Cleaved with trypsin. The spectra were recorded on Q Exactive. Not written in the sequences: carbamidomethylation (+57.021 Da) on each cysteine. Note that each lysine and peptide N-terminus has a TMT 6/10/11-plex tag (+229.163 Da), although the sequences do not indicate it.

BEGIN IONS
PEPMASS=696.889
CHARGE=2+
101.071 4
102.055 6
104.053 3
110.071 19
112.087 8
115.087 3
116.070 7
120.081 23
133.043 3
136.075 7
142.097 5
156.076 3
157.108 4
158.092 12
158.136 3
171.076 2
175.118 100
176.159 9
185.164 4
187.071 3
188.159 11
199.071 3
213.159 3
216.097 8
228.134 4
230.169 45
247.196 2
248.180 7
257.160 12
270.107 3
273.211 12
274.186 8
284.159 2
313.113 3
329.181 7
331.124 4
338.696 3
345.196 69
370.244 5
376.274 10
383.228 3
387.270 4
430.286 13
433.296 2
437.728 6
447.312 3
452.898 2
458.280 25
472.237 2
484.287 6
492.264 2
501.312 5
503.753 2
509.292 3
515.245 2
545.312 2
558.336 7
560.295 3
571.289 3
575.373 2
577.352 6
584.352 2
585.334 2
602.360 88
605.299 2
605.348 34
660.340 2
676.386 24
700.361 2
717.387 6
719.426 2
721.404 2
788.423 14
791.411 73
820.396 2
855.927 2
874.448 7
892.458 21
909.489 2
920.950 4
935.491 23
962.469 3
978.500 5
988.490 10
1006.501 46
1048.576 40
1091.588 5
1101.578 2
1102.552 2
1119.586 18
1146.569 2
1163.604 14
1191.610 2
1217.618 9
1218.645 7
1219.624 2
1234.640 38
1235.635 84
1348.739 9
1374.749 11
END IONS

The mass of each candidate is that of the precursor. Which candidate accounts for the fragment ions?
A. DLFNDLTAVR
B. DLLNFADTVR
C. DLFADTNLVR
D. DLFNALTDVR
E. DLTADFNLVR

DLFADTNLVR, labeled C.

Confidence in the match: 99%
Marked peaks: y1 175.118, y5 602.360, b5 791.411, b1 345.196, b7 1006.501, tag ion 230.169, y9 1048.576, b3 605.348, b2 458.280, b4 676.386, y8 935.491, imm F 120.081, b6 892.458, b8 1119.586, y7 788.423, a2 430.286, y1-17 158.092, y2-17 257.160, b7-18 988.490, imm R-17 112.087, int. TN 216.097, y2 274.186, b9 1218.645, b6-18 874.448, int. TNL 329.181, a3 577.352, y6 717.387, y4-17 484.287, a8 1091.588, a7 978.500, y4 501.312, y3-17 370.244, y1-18 157.108, int. NL 228.134, y3 387.270, int. LV-28 185.164, int. DTN 331.124, int. LV 213.159, int. AD 187.071, int. DTN-18 313.113, y5-18 584.352, y5-17 585.334, b8-17 1102.552, y6-17 700.361, b8-18 1101.578